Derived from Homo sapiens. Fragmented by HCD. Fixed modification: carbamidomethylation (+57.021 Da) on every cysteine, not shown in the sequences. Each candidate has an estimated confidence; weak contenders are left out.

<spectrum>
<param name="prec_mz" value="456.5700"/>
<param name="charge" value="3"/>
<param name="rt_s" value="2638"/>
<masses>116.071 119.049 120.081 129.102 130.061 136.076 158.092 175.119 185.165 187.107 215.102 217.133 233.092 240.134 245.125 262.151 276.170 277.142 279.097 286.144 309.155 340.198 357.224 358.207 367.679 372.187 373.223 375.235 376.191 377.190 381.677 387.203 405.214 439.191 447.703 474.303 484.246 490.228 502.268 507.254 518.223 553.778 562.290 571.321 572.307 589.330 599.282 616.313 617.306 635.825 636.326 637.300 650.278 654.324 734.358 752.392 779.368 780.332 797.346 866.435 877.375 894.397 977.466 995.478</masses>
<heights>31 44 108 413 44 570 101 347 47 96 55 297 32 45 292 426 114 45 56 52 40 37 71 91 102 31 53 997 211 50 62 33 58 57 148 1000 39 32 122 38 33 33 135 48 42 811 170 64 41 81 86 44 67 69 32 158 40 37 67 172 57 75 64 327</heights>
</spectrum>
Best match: PFKENYDVLSR
Reliability: 99%
Close rivals: none in contention
Elemental formula: C62H94N16O19
Monoisotopic mass: 1366.6881 Da
Error: +0.0 ppm
Matched intensity: 82%
Bonds covered: 10 of 10
Protein match: Metallophosphoesterase 1 (MPPE1, Q53F39)
Position in protein: 274-284
Taxon: Homo sapiens
Neutral mass: 1366.688 Da
Order not fixed by the main ion series: none
Labelled peaks: 175.119: y1 | 262.151: y2 | 375.235: y3 | 474.303: y4 | 589.330: y5 | 752.392: y6 | 866.435: y7 | 995.478: y8 | 562.290: y9(2+) | 635.825: y10(2+) | 245.125: b2 | 373.223: b3 | 502.268: b4 | 616.313: b5 | 779.368: b6 | 894.397: b7 | 447.703: b7(2+) | 553.778: b9(2+) | 158.092: y1-17 | 357.224: y3-18 | 358.207: y3-17 | 571.321: y5-18 | 572.307: y5-17 | 977.466: y8-18 | 599.282: b5-17 | 381.677: b6-17(2+) | 877.375: b7-17 | 439.191: b7-17(2+) | 217.133: a2 | 187.107: internal-DV-28 | 215.102: internal-DV | 276.170: internal-FK | 279.097: internal-YD | 372.187: internal-KEN | 387.203: internal-FKE-18 | 405.214: internal-FKE | 120.081: F immonium | 136.076: Y immonium | 636.326: y10(2+)+i